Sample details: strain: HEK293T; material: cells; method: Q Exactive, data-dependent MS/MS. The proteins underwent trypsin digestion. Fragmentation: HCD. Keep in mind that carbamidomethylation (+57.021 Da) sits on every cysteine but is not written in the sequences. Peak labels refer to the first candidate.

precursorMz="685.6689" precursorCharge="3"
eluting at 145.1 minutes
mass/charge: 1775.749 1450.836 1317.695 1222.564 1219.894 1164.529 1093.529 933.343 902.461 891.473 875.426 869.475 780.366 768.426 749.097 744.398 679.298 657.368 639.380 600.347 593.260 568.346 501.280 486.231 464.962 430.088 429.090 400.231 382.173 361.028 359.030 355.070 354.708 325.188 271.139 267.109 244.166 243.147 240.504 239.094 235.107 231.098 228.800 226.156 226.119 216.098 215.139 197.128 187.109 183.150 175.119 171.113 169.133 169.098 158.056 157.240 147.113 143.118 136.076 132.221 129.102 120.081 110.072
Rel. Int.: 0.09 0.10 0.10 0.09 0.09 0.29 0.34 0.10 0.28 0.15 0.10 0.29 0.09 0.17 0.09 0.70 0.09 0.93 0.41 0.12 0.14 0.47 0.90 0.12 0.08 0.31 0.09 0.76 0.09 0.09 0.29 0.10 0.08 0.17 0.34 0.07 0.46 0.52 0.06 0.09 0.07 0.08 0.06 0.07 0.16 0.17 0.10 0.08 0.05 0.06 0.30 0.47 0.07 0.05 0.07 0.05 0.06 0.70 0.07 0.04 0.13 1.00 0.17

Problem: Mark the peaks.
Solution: {"175.119": "y1+", "400.231": "y3+", "501.280": "y4+", "600.347": "y5+", "657.368": "y6+", "744.398": "y7+", "891.473": "y8+", "1093.529": "y10+", "1222.564": "y11+", "158.056": "b2+", "271.139": "b3+", "486.231": "b5+", "1164.529": "b11+", "243.147": "a3+", "143.118": "internal GL-CO", "171.113": "internal GL", "216.098": "internal NT", "226.119": "internal PQ", "235.107": "internal FS", "267.109": "internal HE", "110.072": "imm H", "120.081": "imm F"}

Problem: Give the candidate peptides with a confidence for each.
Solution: [Carbamyl]-GGLNTPLHESDFSGVTPQR [99%]

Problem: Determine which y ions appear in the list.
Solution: y1, y3, y4, y5, y6, y7, y8, y10 and y11.

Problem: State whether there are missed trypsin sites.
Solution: None were missed.

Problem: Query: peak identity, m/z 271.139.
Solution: The signal at m/z 271.139 is annotated b3+: the first 3 residues (GGL), charge 1+.